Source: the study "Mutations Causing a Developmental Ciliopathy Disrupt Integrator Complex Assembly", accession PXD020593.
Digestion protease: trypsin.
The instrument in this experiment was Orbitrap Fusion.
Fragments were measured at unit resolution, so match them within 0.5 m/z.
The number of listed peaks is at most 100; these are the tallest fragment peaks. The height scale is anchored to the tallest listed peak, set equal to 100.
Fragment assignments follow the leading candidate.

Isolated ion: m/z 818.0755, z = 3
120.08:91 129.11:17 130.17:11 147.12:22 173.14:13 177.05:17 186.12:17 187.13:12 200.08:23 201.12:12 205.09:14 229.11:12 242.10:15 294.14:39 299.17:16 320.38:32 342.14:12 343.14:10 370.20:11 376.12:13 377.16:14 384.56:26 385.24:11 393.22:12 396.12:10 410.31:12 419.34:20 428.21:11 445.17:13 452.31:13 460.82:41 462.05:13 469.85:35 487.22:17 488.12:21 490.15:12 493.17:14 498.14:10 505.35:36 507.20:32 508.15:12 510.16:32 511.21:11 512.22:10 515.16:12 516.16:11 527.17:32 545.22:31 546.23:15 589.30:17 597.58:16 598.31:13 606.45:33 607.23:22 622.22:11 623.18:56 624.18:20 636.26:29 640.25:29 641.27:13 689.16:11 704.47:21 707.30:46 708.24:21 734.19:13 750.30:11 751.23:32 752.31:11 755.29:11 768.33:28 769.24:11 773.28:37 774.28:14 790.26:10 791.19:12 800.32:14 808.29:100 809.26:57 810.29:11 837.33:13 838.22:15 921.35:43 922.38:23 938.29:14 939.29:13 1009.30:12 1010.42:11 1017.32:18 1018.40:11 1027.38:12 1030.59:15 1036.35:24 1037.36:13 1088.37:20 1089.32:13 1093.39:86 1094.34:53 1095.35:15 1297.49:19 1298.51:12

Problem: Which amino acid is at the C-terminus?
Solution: That is lysine (K).

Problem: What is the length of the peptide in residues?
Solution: 23 residues long.

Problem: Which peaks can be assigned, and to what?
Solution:
y1	147.12
y2	294.14
y3	393.22
y4	507.20
y5	636.26
y6	707.30
y7	808.29
y8	921.35
y9	1036.35
y10	1093.39
y12	1297.49
b3	299.17
b5	527.17
b6	640.25
b7	768.33
b10	1027.38
b20++	1030.59
y3-NH3	376.12
y4-NH3	490.15
b4-NH3	396.12
b5-NH3	510.16
b6-H2O	622.22
b7-H2O	750.30
b8-H2O	837.33
imm F	120.08
y4 13C	508.15
b5-NH3 13C	511.21
b6 13C	641.27
y6 13C	708.24
b7 13C	769.24
y7 13C	809.26
y8 13C	922.38
y9 13C	1037.36
y10 13C	1094.34
y12 13C	1298.51

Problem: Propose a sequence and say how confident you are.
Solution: QGLNNLQSTAQGFGDITAENVFK, probability 99%